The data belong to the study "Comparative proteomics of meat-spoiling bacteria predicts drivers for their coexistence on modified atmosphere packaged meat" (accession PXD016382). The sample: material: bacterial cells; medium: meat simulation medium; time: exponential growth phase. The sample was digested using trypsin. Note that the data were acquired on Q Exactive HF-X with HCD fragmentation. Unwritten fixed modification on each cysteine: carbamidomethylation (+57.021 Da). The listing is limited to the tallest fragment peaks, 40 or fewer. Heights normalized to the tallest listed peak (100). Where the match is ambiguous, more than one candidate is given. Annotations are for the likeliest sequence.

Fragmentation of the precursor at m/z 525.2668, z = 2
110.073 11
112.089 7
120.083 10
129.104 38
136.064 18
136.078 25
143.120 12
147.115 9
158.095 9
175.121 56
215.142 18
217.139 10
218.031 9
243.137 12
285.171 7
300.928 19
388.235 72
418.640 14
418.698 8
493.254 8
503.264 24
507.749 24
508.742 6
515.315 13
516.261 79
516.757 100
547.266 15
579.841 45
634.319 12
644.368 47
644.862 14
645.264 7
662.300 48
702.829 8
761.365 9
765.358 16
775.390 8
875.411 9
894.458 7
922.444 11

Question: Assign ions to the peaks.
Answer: 112.089 immonium R-NH3; 120.083 immonium F; 158.095 y1-NH3; 175.121 y1; 285.171 b2; 388.235 y3; 503.264 y4; 516.261 precursor-H2O 2+; 516.757 precursor-NH3 2+; 547.266 b4; 662.300 b5; 761.365 b6; 765.358 y6; 875.411 b7

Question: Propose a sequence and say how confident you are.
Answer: QRFDDVNR
Probability correct: 99%

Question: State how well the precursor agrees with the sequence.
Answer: The mass error is +13.4 ppm, as the calculated m/z is 525.2598.